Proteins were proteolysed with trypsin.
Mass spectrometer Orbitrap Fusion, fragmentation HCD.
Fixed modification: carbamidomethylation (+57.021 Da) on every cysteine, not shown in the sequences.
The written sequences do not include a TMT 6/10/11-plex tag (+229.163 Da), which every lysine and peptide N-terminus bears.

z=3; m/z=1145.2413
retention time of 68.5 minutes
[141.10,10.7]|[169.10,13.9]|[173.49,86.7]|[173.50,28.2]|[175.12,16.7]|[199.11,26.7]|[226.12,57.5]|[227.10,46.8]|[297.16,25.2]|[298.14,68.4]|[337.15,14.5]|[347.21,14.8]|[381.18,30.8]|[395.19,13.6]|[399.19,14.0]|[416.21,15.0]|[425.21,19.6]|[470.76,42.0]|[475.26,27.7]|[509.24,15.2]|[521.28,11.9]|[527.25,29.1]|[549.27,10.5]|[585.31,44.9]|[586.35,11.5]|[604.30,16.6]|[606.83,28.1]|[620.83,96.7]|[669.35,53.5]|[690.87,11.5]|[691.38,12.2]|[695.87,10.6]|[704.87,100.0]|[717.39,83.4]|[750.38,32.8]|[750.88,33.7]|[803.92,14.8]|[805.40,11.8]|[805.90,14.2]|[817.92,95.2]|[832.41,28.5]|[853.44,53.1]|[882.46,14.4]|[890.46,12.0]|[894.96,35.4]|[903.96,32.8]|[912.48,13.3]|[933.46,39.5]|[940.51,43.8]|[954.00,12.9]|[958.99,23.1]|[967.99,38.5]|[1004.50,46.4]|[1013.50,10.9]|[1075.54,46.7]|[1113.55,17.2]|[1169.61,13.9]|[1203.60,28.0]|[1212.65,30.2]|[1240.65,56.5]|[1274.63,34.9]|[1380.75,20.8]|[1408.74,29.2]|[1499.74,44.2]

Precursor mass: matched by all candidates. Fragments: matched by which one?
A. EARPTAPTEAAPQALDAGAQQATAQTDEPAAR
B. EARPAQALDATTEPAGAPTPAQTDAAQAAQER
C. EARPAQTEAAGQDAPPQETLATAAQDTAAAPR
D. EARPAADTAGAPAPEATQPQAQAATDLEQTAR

EARPAADTAGAPAPEATQPQAQAATDLEQTAR, choice D. Matched b and y ion counts: 2 for A, 3 for B, 2 for C and 29 for D.

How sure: confident
Ion assignments:
ion	m/z
internal PA-28	141.10
internal PA	169.10
y1	175.12
internal PE-28	199.11
internal QP	226.12
internal PE	227.10
internal PQA	297.16
internal APE	298.14
y3	347.21
internal PAPE	395.19
internal PEAT	399.19
internal QPQA	425.21
b7(2+)	470.76
y4	475.26
b8(2+)	521.28
internal PEATQ	527.25
b10(2+)	585.31
b3	586.35
y5	604.30
b11(2+)	620.83
b12(2+)	669.35
b13-18(2+)	695.87
b13(2+)	704.87
y6	717.39
y14(2+)	750.38
y14(2+) M+1	750.88
y15-18(2+)	805.40
y15-18(2+) M+1	805.90
b15(2+)	817.92
y7	832.41
b16(2+)	853.44
b17-18(2+)	894.96
b17(2+)	903.96
y8	933.46
b7	940.51
b18-18(2+)	958.99
b18(2+)	967.99
y9	1004.50
y19(2+)	1013.50
y10	1075.54
b10	1169.61
y11	1203.60
a11	1212.65
b11	1240.65
y12	1274.63
a13	1380.75
b13	1408.74
y14	1499.74